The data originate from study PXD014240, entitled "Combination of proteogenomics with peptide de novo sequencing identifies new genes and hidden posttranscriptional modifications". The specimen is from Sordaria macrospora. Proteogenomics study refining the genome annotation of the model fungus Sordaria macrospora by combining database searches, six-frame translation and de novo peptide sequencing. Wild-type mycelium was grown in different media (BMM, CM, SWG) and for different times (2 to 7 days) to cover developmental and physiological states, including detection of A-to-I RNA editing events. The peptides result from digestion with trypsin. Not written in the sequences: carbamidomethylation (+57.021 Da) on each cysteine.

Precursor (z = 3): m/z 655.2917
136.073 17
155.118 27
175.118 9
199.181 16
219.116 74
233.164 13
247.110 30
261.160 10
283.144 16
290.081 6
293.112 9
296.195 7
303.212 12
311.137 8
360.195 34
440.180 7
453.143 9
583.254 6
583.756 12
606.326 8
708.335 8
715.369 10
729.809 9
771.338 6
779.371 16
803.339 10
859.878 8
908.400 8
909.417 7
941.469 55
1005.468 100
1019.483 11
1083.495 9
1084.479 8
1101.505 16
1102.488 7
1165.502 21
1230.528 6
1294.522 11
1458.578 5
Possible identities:
1. M[+15.9949]VLFYECPEAEM[+15.9949]EKR (prob. 99%)
Formula: C84H130N20O28S3 | Calculated mass: 1962.8526 Da | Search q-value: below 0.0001 | Source protein: Uridylate kinase (SMACR_00632, A0A8S8ZXP7) | Location: 247-261 | Order not shown by the fragments: M1-V2, F4-Y5, E11-E13
Matched peaks:
imm Y: 136.073
y1: 175.118
a2: 219.116
LF-CO internal: 233.164
b2: 247.110
LF internal: 261.160
FY-CO internal: 283.144
EC internal: 290.081
YE internal: 293.112
b3-CH4SO: 296.195
y2: 303.212
FY internal: 311.137
b3: 360.195
FYE internal: 440.180
YEC internal: 453.143
y9^2+: 583.254
b5-CH4SO: 606.326
y5: 708.335
y6-CH4SO: 715.369
y6: 779.371
y7: 908.400
y8-CH4SO: 941.469
y8: 1005.468
y9-CH4SO: 1101.505
y9: 1165.502
y10: 1294.522